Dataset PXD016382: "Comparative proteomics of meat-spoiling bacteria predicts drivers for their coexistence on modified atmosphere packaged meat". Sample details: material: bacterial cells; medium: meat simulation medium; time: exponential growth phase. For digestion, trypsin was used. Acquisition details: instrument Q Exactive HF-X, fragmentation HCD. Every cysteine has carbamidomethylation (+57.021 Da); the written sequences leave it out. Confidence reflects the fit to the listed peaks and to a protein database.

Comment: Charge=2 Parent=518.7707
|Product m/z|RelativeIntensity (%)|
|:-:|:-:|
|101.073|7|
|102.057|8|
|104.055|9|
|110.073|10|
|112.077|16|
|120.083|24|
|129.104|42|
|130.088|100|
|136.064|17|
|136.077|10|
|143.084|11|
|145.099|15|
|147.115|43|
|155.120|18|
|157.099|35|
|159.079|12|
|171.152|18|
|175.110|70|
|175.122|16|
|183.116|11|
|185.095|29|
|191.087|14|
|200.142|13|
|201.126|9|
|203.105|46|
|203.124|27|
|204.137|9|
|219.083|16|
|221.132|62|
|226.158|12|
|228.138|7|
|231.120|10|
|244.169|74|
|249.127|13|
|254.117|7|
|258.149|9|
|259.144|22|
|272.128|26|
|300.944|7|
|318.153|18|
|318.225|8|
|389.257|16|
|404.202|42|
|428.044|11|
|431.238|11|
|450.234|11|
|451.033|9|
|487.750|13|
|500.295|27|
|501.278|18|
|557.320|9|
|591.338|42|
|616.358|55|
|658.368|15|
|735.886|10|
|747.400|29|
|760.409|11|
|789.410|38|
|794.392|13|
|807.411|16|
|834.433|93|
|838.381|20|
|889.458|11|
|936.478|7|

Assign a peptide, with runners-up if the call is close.
TTSMVLCPK (0.99)

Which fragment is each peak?
mz,ion
147.12,y1 +K
244.17,y2 +P
404.20,y3 +C
259.14,y4^2 +L
616.36,y5 +V
747.40,y6 +M
834.43,y7 +S
203.11,b2 +TT
129.10,y1-H2O
130.09,y1-NH3
226.16,y2-H2O
185.10,b2-H2O
272.13,b3-H2O
175.11,a2
191.09,int SM-CO
203.12,int MV-CO
219.08,int SM
231.12,int MV
318.15,int SMV
431.24,int SMVL
104.06,M immonium

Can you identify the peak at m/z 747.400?
The signal at m/z 747.400 corresponds to y6, namely the last 6 residues (MVLCPK), charge 1+.

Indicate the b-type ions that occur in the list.
b2.

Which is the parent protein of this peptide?
Transcriptional regulator (arxR, A0A1D2LTY7, Brochothrix thermosphacta), residues 2 to 10.

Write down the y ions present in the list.
y1, y2, y3, y4, y5, y6 and y7.